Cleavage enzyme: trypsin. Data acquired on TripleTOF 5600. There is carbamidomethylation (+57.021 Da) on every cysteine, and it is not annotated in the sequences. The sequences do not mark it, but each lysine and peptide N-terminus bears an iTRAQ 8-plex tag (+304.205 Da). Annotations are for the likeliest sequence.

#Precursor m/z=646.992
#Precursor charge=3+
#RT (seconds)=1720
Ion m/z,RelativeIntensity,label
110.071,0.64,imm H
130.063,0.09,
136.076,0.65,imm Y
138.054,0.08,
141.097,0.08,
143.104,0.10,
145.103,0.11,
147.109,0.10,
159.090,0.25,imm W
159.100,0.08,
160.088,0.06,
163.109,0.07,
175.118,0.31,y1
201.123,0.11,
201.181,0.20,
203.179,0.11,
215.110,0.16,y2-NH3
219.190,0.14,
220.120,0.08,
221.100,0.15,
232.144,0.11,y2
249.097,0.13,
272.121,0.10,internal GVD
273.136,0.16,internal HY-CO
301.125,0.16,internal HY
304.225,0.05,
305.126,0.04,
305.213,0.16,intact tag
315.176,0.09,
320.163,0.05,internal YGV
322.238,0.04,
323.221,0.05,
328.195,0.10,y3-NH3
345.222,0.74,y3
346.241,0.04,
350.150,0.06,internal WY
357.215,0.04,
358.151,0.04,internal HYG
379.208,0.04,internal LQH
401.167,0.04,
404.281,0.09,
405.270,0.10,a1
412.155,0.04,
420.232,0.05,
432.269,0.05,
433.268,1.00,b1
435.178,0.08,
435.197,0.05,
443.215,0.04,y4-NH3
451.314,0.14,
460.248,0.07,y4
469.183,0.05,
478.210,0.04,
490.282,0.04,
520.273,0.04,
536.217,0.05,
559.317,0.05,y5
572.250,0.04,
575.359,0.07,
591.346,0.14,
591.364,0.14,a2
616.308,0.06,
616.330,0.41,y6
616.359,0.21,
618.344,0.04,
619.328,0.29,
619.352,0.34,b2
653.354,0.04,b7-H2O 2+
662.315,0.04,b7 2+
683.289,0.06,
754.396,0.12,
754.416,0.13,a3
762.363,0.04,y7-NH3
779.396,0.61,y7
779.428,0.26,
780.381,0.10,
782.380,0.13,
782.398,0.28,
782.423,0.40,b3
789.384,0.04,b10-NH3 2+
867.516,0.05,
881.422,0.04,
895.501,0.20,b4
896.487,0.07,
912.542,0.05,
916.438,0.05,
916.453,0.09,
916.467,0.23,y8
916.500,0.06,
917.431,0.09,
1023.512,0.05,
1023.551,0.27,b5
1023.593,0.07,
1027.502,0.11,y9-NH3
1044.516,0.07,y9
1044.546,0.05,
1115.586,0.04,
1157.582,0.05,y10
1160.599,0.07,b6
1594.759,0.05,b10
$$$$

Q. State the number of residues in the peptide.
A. 13 residues long.

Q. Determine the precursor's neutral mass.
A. The m/z less the proton mass (1.00728), all multiplied by 3, is 1937.954 Da.

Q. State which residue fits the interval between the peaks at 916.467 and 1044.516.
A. The two peaks differ by 128.049; this matches glutamine (Q), residue mass 128.059.

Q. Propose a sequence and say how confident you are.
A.
  QWYLQHYGVDIGR: 0.99

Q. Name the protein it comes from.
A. 40S ribosomal protein S8 (Ahy_A02g009999, A0A445EIR2), residues 112 to 124 (not unique: other genes encoding it, 4).